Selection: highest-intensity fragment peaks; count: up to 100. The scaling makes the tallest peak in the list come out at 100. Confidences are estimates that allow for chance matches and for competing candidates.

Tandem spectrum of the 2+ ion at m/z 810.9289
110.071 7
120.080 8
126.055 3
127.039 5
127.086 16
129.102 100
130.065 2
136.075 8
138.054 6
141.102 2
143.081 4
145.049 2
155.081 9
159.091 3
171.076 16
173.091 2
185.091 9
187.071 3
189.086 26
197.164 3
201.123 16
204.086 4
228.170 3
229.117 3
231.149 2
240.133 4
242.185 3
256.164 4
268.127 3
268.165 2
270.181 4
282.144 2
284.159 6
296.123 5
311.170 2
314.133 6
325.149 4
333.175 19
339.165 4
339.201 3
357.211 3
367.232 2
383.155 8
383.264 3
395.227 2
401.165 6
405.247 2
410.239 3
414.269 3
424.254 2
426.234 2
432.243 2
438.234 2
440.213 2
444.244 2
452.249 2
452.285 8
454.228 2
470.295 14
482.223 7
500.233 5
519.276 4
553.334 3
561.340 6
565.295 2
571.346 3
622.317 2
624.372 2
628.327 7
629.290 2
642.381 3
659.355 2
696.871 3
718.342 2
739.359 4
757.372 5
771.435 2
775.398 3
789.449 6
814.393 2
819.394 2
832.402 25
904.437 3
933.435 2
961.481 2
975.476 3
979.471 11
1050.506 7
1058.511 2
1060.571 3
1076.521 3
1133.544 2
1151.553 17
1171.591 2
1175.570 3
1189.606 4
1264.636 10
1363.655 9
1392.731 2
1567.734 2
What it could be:
  DIKLTAFPSESVKEG - very strong
Bonds covered: 9 of 14
Species: Homo sapiens
Residues whose order the peaks leave open: D1-I2, P8-E10, K13-G15
Ion assignments: 333.175 [y3], 432.243 [y4], 519.276 [y5], 832.402 [y8], 979.471 [y9], 1050.506 [y10], 1151.553 [y11], 1264.636 [y12], 1392.731 [y13], 696.871 [y13++], 229.117 [b2], 357.211 [b3], 470.295 [b4], 571.346 [b5], 642.381 [b6], 789.449 [b7], 395.227 [b7++], 1189.606 [b11], 187.071 [y2-H2O], 814.393 [y8-H2O], 1133.544 [y11-H2O], 339.201 [b3-H2O], 452.285 [b4-H2O], 553.334 [b5-H2O], 624.372 [b6-H2O], 771.435 [b7-H2O], 1171.591 [b11-H2O], 201.123 [a2], 296.123 [internal PSE-H2O], 314.133 [internal PSE], 401.165 [internal PSES], 414.269 [internal KLTA], 444.244 [internal ESVK], 500.233 [internal PSESV], 628.327 [internal PSESVK], 120.080 [immonium F]

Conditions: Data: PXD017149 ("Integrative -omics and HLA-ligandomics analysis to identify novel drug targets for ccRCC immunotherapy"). Taxonomy: Homo sapiens. Sample details: material: tumor tissue; clinical group: clear cell renal cell carcinoma; extract: HLA class II peptides (Tü39 and L243 immunoprecipitation). Keep in mind that nobody digested this sample with a protease before measuring it. Acquisition details: instrument LTQ Orbitrap, fragmentation HCD.